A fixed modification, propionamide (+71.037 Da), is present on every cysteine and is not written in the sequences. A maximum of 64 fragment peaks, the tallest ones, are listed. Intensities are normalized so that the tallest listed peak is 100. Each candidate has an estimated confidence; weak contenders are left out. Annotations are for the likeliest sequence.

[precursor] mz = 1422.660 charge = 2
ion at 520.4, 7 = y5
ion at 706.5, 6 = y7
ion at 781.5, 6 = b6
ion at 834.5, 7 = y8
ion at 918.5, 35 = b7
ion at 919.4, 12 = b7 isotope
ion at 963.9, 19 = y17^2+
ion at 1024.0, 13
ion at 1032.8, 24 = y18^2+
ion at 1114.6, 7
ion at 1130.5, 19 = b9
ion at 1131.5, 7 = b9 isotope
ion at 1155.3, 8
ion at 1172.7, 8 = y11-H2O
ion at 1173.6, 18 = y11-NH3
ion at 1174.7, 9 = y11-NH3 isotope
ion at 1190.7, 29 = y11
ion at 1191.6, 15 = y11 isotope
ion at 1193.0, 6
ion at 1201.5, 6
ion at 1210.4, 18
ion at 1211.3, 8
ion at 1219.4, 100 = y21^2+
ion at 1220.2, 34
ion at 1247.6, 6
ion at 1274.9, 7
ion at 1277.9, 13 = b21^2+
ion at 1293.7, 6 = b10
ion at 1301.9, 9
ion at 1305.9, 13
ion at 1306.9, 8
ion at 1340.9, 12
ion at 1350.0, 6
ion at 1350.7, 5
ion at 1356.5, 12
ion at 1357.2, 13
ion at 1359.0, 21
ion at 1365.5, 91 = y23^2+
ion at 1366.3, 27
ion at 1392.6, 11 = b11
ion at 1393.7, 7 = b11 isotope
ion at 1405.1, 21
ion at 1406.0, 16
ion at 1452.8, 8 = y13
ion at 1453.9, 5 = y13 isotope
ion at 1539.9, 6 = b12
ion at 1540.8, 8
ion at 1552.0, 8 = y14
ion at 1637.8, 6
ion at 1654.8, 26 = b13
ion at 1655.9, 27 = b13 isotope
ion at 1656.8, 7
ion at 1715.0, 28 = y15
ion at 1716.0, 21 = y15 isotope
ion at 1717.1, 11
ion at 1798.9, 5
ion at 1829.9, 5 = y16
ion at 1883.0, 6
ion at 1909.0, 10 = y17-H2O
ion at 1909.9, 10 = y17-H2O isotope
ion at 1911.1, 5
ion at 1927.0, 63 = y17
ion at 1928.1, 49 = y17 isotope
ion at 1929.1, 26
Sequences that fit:
1) DYEPLYHPDYVFDQVEQADKTGSK | firm
Elemental formula: C128H182N30O44
Monoisotopic mass: 2843.2926 Da
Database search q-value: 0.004
Precursor neutral mass: 2843.305 Da
Order not shown by the fragments: Y2-E3, P4-Y6, Q14-E16, A18-D19, K20-T21, G22-K24

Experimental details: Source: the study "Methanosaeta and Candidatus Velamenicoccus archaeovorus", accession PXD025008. Conditions of this sample: run type: fraction series; organism: Methanosaeta and Candidatus Velamenicoccus archaeovorus (enrichment culture); material: cells; medium: methanogenic medium with limonene as carbon source; extract: 10 000 S pellet (10kS cells); fraction: gel slice 10. Proteins were subjected to digestion with trypsin. Recorded with CID fragmentation (instrument: LTQ Orbitrap Velos). Fragment tolerance: 0.5 m/z.